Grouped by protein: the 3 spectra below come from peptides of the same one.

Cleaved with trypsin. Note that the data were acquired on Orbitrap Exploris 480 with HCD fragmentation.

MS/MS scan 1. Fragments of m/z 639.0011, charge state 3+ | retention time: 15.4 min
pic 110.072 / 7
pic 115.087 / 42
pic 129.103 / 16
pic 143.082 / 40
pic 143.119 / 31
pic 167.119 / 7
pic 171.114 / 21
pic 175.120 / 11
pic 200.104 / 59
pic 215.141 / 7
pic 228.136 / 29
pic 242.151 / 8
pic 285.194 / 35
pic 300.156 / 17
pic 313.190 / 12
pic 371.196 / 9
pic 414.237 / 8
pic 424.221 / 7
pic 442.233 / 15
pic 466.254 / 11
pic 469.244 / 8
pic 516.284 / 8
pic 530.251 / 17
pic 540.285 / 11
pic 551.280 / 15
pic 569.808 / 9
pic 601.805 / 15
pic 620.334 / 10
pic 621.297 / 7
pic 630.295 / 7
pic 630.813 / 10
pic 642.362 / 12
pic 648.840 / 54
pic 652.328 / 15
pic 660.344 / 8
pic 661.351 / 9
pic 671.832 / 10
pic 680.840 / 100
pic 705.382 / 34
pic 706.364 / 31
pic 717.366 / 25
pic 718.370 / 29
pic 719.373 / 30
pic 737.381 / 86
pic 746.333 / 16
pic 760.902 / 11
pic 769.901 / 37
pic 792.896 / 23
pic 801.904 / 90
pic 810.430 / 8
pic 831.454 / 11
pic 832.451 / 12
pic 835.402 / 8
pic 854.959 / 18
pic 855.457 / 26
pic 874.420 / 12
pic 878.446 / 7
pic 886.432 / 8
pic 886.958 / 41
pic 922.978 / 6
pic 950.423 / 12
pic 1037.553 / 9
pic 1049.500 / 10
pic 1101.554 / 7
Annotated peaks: 175.120 (y1 +R), 530.251 (y4 +AHM(+15.99)), 746.333 (y6 +TD), 874.420 (y7 +K), 1101.554 (y10 +GGI), 551.280 (y10++), 601.805 (y11++ +T), 652.328 (y12++ +T), 680.840 (y13++ +G), 737.381 (y14++ +L), 801.904 (y15++ +E), 886.958 (y17++ +GL), 143.082 (b2 +AA), 200.104 (b3 +G), 313.190 (b4 +L), 442.233 (b5 +E), 466.254 (y4-CH4SO), 810.430 (y7-CH4SO), 1037.553 (y10-CH4SO), 569.808 (y11-CH4SO++), 620.334 (y12-CH4SO++), 648.840 (y13-CH4SO++), 671.832 (y13-H2O++), 705.382 (y14-CH4SO++), 769.901 (y15-CH4SO++), 792.896 (y15-H2O++), 854.959 (y17-CH4SO++), 878.446 (y17-NH3++), 424.221 (b5-H2O), 115.087 (a2), 285.194 (a4), 414.237 (a5), 143.119 (int GL-CO), 171.114 (int GL), 228.136 (int GGI), 242.151 (int AGL), 300.156 (int GLE), 371.196 (int AGLE), 110.072 (imm(H)), 855.457 (y17-CH4SO++ M+1)
Plausible peptides:
1) AAGLELGTTGGIKTDAHM(+15.99)R, 0.99

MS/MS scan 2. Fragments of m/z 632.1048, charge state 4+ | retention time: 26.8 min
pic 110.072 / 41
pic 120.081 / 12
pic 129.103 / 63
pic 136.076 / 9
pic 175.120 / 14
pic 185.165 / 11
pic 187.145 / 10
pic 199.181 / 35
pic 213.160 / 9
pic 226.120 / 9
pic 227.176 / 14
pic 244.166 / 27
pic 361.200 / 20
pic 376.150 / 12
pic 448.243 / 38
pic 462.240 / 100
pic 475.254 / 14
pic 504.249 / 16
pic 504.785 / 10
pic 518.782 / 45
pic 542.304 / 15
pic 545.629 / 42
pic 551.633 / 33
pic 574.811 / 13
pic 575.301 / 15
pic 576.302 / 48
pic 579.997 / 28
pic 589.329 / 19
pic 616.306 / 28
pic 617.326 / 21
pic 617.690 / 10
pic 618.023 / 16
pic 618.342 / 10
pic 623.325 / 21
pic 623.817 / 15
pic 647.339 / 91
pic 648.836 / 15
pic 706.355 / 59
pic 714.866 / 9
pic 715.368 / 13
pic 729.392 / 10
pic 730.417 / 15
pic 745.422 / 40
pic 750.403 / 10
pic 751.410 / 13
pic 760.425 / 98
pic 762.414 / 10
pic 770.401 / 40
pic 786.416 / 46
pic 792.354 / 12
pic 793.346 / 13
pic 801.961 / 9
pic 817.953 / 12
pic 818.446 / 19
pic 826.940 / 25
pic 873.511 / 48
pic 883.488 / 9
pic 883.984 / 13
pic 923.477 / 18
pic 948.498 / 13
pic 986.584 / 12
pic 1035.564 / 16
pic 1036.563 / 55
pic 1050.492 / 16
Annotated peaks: 244.166 (y2 +PK), 475.254 (y5 +GSS), 576.302 (y6 +T), 647.339 (y7 +A), 760.425 (y8 +I), 873.511 (y9 +I), 986.584 (y10 +L), 745.422 (y14++), 801.961 (y15++ +L), 616.306 (b6), 729.392 (b7 +I), 786.416 (b8 +G), 923.477 (b9 +H), 462.240 (b9++), 1036.563 (b10 +L), 518.782 (b10++), 648.836 (b12++ +PY), 706.355 (b13++ +D), 770.401 (b14++ +K), 826.940 (b15++ +L), 551.633 (b15+++), 883.488 (b16++ +I), 589.329 (b16+++), 129.103 (y1-H2O), 199.181 (int LI-CO), 227.176 (int LI), 376.150 (int PYD), 504.249 (int PYDK), 730.417 (int PYDKLI), 110.072 (imm(H)), 136.076 (imm(Y)), 883.984 (b16++ M+1)
Plausible peptides:
1) RTATGEIGHLPYDKLIIATGSSPK, 0.99

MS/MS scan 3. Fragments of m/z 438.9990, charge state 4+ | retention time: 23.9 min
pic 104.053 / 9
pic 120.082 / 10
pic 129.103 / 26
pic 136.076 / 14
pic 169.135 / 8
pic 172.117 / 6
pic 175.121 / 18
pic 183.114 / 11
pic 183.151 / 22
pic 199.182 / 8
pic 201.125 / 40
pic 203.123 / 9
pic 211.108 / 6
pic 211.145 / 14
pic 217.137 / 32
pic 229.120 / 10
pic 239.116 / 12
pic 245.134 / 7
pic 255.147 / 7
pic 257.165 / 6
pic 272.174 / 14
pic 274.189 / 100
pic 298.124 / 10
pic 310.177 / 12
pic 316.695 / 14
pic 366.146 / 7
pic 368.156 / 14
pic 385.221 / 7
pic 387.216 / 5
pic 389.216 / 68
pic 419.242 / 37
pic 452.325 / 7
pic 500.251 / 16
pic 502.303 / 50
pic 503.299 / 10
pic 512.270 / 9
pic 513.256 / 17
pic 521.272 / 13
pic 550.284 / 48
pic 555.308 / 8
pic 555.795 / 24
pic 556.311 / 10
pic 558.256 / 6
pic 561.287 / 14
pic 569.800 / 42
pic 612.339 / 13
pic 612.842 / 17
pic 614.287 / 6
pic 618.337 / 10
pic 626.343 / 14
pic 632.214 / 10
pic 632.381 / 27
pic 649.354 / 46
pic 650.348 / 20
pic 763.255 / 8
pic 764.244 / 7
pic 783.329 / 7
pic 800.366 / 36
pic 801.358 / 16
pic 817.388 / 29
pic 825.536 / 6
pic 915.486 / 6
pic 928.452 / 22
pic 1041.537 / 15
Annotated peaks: 175.121 (y1 +R), 274.189 (y2 +V), 389.216 (y3 +D), 502.303 (y4 +L), 825.536 (y7 +PLL), 385.221 (b3 +DRL), 500.251 (b4 +D), 614.287 (b5 +N), 800.366 (b7 +GE), 928.452 (b8 +K), 513.256 (b9++ +P), 569.800 (b10++ +L), 626.343 (b11++ +L), 257.165 (y2-NH3), 783.329 (b7-NH3), 561.287 (b10-NH3++), 452.325 (int KPLL)
Plausible peptides:
1) DRLDNGEKPLLLDVR, 0.99

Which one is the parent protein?
Pyridine nucleotide-disulfide oxidoreductase (C3Y92_12115, A0A4P6HL50, Solidesulfovibrio carbinolicus).

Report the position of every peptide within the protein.
RTATGEIGHLPYDKLIIATGSSPK (103-126), AAGLELGTTGGIKTDAHMR (264-282), DRLDNGEKPLLLDVR (472-486).

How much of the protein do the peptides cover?
58 out of 564 residues (10%).